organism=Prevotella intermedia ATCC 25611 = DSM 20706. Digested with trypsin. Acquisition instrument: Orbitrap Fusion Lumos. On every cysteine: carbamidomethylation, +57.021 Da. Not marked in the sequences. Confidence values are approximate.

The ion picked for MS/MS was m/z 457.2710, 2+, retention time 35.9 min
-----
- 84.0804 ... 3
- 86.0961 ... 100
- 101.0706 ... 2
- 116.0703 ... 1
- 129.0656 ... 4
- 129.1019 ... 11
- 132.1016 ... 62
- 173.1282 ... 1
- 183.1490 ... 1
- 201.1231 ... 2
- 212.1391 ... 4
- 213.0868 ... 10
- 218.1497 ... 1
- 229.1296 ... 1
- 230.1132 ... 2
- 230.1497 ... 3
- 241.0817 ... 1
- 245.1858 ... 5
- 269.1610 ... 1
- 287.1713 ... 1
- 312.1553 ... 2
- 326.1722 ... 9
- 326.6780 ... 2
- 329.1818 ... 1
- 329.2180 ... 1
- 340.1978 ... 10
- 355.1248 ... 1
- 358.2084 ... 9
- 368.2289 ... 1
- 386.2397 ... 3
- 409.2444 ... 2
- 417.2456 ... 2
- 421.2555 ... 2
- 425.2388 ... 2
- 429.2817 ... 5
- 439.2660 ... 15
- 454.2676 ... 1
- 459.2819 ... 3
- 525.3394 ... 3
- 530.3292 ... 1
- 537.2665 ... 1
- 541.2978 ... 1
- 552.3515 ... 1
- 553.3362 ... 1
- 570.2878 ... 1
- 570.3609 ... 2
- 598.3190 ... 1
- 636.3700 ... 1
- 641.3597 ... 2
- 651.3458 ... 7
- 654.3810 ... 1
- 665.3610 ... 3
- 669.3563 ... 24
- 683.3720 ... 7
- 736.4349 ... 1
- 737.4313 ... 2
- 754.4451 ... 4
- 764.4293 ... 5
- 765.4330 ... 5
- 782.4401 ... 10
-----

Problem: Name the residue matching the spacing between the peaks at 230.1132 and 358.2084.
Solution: A residue mass of 128.0950, that of lysine (K), matches the observed gap of 128.0952.

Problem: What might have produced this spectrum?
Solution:
- AGTKVPDII - 0.95

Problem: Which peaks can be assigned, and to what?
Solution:
Imm-K-NH3 84.0804
Imm-L/I 86.0961
a2 101.0706
b2 129.0656
y1 132.1016
internal-TK-H2O 212.1391
internal-PD 213.0868
b3 230.1132
internal-TK 230.1497
y2 245.1858
internal-GTK-H2O 269.1610
internal-GTK 287.1713
internal-VPD 312.1553
internal-PDI 326.1722
internal-TKV 329.2180
b4-H2O 340.1978
b4 358.2084
internal-GTKV 386.2397
internal-VPDI 425.2388
b5-H2O 439.2660
a7 641.3597
b7-H2O 651.3458
b7 669.3563
a8 754.4451
b8-H2O 764.4293
b8 782.4401

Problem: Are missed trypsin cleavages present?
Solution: The missed-cleavage count is 1, with no cut after K4.